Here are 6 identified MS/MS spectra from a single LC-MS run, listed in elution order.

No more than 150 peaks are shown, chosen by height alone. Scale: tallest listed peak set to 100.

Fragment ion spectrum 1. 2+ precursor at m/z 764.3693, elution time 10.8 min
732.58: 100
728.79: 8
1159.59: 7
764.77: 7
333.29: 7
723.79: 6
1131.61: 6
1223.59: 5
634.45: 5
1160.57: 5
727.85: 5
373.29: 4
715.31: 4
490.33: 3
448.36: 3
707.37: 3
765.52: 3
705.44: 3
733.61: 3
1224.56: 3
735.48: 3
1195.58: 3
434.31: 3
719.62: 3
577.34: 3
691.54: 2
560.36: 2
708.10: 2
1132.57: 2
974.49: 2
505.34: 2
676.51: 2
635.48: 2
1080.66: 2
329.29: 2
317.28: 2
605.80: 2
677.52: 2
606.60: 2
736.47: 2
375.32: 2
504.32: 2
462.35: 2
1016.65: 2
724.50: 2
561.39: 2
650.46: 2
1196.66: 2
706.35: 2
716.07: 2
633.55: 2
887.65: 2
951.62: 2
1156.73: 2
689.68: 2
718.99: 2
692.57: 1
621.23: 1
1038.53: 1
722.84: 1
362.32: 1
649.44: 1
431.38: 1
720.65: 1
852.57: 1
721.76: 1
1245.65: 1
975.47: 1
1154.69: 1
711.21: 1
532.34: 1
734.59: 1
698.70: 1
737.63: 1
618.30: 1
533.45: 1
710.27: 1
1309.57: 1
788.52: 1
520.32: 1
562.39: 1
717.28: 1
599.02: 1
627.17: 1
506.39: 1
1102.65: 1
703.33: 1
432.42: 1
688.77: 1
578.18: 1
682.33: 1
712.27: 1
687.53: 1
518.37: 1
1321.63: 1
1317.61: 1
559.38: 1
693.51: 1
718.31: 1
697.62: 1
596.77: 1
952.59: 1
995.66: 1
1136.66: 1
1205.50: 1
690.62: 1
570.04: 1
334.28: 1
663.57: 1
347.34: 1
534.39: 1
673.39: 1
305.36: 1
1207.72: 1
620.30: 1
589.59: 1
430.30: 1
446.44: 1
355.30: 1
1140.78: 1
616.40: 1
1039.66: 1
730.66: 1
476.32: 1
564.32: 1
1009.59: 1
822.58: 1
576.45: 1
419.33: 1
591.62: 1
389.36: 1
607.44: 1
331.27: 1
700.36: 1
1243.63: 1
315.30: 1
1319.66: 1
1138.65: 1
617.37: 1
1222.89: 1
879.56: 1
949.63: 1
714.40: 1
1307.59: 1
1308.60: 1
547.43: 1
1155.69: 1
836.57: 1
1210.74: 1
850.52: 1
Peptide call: (itraq8)-GQSQM(ox)VEDASR
Confidence in the match: fairly confident
Matched intensity: 7% | Neutral mass: 1526.724 Da
Fragment matches:
* 333.29 = y(3)
* 490.33 = b(2)
* 448.36 = y(4)
* 705.44 = b(4)
* 1195.58 = b(8)
* 676.51 = y(6)
* 1196.66 = b(8) M+1
* 706.35 = b(4) M+1

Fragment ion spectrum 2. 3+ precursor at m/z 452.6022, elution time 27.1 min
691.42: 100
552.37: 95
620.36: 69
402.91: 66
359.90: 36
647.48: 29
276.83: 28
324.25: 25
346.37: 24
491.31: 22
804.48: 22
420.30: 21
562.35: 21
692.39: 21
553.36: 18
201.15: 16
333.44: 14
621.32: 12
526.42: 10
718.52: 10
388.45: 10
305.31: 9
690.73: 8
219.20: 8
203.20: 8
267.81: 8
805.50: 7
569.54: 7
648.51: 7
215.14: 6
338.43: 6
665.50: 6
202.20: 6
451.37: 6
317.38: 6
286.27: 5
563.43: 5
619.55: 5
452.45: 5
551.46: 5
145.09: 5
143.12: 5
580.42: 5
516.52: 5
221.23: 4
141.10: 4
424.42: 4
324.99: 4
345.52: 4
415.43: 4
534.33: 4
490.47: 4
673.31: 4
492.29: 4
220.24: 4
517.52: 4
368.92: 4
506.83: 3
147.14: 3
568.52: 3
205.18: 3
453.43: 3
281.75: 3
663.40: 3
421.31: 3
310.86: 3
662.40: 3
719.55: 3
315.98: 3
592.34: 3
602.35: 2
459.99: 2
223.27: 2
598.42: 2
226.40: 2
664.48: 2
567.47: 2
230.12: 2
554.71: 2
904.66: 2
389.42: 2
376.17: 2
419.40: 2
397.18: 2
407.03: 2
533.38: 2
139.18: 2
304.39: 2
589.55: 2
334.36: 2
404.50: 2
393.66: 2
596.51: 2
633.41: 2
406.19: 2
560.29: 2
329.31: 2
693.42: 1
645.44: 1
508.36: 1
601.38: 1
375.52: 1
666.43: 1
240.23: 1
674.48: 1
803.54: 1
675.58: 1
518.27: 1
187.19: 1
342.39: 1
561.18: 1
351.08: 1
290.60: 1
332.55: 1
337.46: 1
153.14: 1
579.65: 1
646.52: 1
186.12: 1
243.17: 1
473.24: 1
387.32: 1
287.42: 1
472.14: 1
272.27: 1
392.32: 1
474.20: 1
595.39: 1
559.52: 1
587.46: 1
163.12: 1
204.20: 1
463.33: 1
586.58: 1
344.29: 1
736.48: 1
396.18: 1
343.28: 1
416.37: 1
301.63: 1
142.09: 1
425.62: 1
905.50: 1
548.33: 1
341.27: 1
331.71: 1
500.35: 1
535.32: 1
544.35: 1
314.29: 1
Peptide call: (itraq8)-DAEALTK(itraq8)
Confidence in the match: confident
Matched intensity: 61% | Neutral mass: 1354.785 Da
Fragment matches:
* 691.42 = b(4)
* 552.37 = y(2)
* 620.36 = b(3)
* 402.91 = b(5)^2
* 359.90 = y(4)-18^2
* 647.48 = y(3)-18
* 276.83 = y(2)^2
* 346.37 = b(4)^2
* 491.31 = b(2)
* 804.48 = b(5)
* 420.30 = b(1)
* 692.39 = b(4) M+1
* 553.36 = y(2) M+1
* 333.44 = y(3)^2
* 621.32 = b(3) M+1
* 718.52 = y(4)-18
* 805.50 = b(5) M+1
* 665.50 = y(3)
* 492.29 = b(2) M+1
* 368.92 = y(4)^2
* 421.31 = b(1) M+1
* 592.34 = a(3)
* 602.35 = b(3)-18
* 666.43 = y(3) M+1

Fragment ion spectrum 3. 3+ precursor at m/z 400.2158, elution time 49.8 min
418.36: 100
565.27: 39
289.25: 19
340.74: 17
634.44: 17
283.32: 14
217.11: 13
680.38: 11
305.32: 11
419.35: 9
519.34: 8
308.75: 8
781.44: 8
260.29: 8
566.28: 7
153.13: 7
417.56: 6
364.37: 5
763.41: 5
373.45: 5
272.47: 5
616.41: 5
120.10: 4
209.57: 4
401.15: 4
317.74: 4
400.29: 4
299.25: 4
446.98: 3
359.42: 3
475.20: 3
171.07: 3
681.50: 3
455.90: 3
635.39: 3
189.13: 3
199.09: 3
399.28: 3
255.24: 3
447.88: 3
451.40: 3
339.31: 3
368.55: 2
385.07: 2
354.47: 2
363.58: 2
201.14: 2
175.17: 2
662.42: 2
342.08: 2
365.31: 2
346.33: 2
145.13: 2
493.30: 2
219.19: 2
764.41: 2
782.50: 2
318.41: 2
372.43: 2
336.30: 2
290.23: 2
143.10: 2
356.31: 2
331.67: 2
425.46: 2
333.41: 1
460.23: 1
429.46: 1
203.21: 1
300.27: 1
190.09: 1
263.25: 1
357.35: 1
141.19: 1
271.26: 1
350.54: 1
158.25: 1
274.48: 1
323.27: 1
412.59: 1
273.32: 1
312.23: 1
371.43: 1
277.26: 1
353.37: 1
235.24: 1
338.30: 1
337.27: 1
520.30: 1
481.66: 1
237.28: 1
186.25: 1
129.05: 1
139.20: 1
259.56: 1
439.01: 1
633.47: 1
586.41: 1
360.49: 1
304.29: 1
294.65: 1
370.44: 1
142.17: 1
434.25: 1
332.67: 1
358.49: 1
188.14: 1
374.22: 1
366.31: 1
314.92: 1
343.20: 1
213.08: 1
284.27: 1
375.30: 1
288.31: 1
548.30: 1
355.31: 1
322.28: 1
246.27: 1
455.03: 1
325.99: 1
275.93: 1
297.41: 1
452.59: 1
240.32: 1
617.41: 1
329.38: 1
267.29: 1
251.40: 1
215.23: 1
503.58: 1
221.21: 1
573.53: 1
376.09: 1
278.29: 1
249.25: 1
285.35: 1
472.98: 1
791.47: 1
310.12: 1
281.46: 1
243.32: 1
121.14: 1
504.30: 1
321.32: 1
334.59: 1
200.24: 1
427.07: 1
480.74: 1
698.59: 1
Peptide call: (itraq8)-ITDFENR
Confidence in the match: confident
Matched intensity: 47% | Neutral mass: 1197.626 Da
Fragment matches:
* 418.36 = b(1) or y(3)
* 565.27 = y(4)
* 289.25 = y(2)
* 340.74 = y(5)^2
* 634.44 = b(3)
* 283.32 = y(4)^2
* 680.38 = y(5)
* 519.34 = b(2)
* 566.28 = y(4) M+1
* 616.41 = b(3)-18
* 681.50 = y(5) M+1
* 455.90 = b(5)^2
* 635.39 = b(3) M+1
* 175.17 = y(1)
* 520.30 = b(2) M+1
* 617.41 = b(3)-18 M+1

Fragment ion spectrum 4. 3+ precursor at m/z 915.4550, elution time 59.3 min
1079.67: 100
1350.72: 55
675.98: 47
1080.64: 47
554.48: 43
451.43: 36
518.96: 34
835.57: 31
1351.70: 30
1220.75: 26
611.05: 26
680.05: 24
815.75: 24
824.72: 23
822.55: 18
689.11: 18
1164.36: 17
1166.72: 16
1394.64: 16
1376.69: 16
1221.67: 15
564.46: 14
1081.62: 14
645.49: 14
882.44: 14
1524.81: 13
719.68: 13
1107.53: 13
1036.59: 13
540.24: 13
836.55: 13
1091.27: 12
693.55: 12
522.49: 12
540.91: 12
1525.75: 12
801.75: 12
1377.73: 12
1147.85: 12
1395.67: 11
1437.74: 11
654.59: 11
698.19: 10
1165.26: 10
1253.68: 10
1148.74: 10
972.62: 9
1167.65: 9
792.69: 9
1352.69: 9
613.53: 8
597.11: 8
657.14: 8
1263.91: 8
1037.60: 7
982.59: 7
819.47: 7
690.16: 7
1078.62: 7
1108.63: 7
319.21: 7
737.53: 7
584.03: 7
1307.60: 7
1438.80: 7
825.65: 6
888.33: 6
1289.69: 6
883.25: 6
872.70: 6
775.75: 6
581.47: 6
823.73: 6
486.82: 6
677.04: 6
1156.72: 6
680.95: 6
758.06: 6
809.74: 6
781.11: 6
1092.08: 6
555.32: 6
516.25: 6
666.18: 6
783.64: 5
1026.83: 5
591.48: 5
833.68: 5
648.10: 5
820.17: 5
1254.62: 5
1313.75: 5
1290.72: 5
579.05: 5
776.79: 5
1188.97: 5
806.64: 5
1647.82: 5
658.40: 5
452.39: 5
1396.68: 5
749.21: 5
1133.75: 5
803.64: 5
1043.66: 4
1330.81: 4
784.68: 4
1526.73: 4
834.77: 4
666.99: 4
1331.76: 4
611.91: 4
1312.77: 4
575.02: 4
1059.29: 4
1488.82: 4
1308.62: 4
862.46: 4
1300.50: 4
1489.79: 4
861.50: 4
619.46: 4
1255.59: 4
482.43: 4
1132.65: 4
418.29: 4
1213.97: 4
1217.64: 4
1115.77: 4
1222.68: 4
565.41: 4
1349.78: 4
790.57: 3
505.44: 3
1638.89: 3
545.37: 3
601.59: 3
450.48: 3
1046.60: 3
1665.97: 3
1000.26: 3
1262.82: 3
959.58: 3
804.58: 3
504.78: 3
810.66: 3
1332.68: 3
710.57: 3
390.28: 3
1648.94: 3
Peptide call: (ac)-M(ox)EVPRLDHALSSPSSPC(cam)EEIK(itraq8)
Confidence in the match: confident
Matched intensity: 55% | Neutral mass: 2743.343 Da
Fragment matches:
* 1079.67 = y(6)
* 1350.72 = y(9)
* 675.98 = y(9)^2
* 1080.64 = y(6) M+1
* 554.48 = b(9)^2
* 451.43 = y(1)
* 518.96 = b(8)^2
* 1351.70 = y(9) M+1
* 1220.75 = b(10)
* 611.05 = b(10)^2
* 822.55 = y(4)
* 689.11 = b(12)-18^2
* 1164.36 = y(18)^2
* 1166.72 = y(7)
* 1394.64 = b(12)
* 1376.69 = b(12)-18
* 1221.67 = b(10) M+1
* 564.46 = y(2)
* 645.49 = b(11)-18^2
* 1524.81 = y(11)
* 719.68 = y(10)^2
* 1107.53 = b(9)
* 1036.59 = b(8)
* 1091.27 = b(19)^2
* 693.55 = y(3)
* 1525.75 = y(11) M+1
* 1377.73 = b(12)-18 M+1
* 1147.85 = b(20)^2
* 1395.67 = b(12) M+1
* 1437.74 = y(10)
* 654.59 = b(11)^2 or y(15)^3
* 698.19 = b(12)^2
* 1253.68 = y(8)
* 1167.65 = y(7) M+1
* 982.59 = y(5)
* 819.47 = y(12)^2
* 1108.63 = b(9) M+1
* 319.21 = b(2)
* 1438.80 = y(10) M+1
* 823.73 = y(4) M+1
* 1254.62 = y(8) M+1
* 452.39 = y(1) M+1
* 418.29 = b(3)
* 1115.77 = y(17)^2
* 565.41 = y(2) M+1
* 390.28 = a(3)

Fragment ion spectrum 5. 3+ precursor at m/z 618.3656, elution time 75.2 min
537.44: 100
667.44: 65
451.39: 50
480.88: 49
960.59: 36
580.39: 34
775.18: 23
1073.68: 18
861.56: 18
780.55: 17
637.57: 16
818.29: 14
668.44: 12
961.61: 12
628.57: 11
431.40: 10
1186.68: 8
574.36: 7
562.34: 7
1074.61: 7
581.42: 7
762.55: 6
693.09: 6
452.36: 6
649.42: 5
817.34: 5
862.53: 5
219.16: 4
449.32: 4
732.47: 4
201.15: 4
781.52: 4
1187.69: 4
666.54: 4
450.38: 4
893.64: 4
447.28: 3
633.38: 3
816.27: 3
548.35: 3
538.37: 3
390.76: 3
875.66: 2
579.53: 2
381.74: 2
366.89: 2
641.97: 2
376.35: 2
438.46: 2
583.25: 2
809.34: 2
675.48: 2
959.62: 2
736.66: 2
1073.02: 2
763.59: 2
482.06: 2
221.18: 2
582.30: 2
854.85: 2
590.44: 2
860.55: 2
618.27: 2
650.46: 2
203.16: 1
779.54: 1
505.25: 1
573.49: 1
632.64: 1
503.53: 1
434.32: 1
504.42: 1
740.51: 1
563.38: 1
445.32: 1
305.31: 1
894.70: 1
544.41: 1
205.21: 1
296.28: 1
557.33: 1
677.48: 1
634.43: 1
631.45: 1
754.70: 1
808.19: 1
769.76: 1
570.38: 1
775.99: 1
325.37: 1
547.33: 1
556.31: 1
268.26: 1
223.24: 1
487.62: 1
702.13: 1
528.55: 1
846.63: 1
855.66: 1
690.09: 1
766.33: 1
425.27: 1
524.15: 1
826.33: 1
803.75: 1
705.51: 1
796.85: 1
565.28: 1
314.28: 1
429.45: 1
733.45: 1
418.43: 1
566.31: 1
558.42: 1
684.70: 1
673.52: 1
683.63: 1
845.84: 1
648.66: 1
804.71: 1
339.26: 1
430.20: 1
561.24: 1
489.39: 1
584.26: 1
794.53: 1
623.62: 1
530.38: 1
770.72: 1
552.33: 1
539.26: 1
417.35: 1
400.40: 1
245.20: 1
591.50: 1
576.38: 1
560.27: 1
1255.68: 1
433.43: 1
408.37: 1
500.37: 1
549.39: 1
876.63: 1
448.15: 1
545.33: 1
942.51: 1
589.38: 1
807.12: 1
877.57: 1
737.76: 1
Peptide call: (itraq8)-AQEVEVLLSEK(itraq8)
Confidence in the match: confident
Matched intensity: 75% | Neutral mass: 1852.075 Da
Fragment matches:
* 537.44 = b(7)^2
* 667.44 = y(3)
* 451.39 = y(1)
* 480.88 = b(6)^2
* 960.59 = b(6)
* 580.39 = y(2)
* 1073.68 = b(7)
* 861.56 = b(5)
* 780.55 = y(4)
* 637.57 = b(9)^2
* 668.44 = y(3) M+1
* 961.61 = b(6) M+1
* 628.57 = b(9)-18^2
* 431.40 = b(5)^2
* 1186.68 = b(8)
* 562.34 = y(2)-18
* 1074.61 = b(7) M+1
* 581.42 = y(2) M+1
* 762.55 = y(4)-18
* 693.09 = b(10)-18^2
* 452.36 = y(1) M+1
* 649.42 = y(3)-18
* 862.53 = b(5) M+1
* 732.47 = b(4)
* 781.52 = y(4) M+1
* 1187.69 = b(8) M+1
* 666.54 = y(9)-18^2
* 893.64 = y(5)
* 447.28 = y(5)^2
* 633.38 = b(3)
* 390.76 = y(4)^2
* 875.66 = y(5)-18
* 376.35 = b(1)
* 763.59 = y(4)-18 M+1
* 650.46 = y(3)-18 M+1
* 563.38 = y(2)-18 M+1
* 894.70 = y(5) M+1
* 634.43 = b(3) M+1
* 733.45 = b(4) M+1
* 876.63 = y(5)-18 M+1

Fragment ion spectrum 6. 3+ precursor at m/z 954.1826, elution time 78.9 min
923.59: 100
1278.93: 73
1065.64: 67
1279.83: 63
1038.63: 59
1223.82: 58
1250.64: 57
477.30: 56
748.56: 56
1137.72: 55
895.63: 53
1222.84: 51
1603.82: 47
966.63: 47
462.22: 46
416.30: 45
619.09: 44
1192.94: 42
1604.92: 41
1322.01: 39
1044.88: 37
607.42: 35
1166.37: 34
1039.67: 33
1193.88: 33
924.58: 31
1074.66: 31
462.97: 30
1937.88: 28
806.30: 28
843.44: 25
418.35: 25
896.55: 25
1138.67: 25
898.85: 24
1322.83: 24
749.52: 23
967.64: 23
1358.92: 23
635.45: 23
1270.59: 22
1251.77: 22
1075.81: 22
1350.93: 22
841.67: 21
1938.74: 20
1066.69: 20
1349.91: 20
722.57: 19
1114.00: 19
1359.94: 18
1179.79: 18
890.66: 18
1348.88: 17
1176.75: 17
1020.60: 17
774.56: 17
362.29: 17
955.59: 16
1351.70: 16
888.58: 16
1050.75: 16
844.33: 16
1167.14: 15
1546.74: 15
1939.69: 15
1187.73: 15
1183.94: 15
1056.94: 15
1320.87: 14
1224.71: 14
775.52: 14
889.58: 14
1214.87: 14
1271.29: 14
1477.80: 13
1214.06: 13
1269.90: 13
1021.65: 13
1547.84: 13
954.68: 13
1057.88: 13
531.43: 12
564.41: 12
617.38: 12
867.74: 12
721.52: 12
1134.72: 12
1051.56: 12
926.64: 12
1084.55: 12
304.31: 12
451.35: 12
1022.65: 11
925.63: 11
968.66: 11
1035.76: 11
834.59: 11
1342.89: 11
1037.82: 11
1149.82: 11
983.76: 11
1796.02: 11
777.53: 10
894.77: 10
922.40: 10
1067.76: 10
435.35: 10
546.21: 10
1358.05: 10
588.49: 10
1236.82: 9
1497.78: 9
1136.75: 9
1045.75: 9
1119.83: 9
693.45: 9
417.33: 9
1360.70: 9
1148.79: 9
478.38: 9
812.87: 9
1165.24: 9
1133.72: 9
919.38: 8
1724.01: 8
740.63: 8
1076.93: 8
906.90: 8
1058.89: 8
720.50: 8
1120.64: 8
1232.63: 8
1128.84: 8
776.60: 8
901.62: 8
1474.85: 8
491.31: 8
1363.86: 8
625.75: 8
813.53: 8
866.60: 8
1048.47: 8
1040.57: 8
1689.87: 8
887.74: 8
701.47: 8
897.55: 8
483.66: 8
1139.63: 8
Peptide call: (itraq8)-GDSALFAVNGFNILVDGGSDRK(itraq8)
Confidence in the match: confident
Matched intensity: 38% | Neutral mass: 2859.526 Da
Fragment matches:
* 923.59 = y(6)
* 1065.64 = b(8)
* 1038.63 = y(7)
* 1250.64 = y(9) or y(21)^2
* 477.30 = b(2)
* 748.56 = b(5)
* 1137.72 = y(8)
* 895.63 = b(6)
* 966.63 = b(7)
* 619.09 = b(10)^2
* 1192.94 = y(20)^2
* 607.42 = y(2)
* 1039.67 = y(7) M+1
* 924.58 = y(6) M+1
* 896.55 = b(6) M+1
* 1138.67 = y(8) M+1
* 898.85 = y(14)^2
* 967.64 = b(7) M+1
* 635.45 = b(4)
* 841.67 = y(13)^2
* 1066.69 = b(8) M+1
* 722.57 = y(3)
* 1114.00 = y(18)^2
* 1179.79 = b(9)
* 1020.60 = y(7)-18
* 362.29 = b(1)
* 1477.80 = y(11)
* 1021.65 = y(7)-18 M+1
* 564.41 = b(3)
* 617.38 = b(4)-18
* 304.31 = y(2)^2
* 451.35 = y(1)
* 983.76 = y(16)^2
* 1796.02 = y(14)
* 1497.78 = b(12)
* 478.38 = b(2) M+1
* 1724.01 = b(14)
* 740.63 = b(12)-18^2
* 720.50 = a(5)
* 1363.86 = y(10)
* 866.60 = y(5)

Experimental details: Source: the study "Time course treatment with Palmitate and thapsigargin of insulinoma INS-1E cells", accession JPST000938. The sample originates from Rattus rattus. Conditions of this sample: material: INS-1E insulinoma cells; strain: INS-1E. Proteins were cut into peptides with trypsin. Acquisition details: instrument LTQ Orbitrap Velos, fragmentation CID. Fragments were measured at unit resolution, so match them within 0.5 m/z.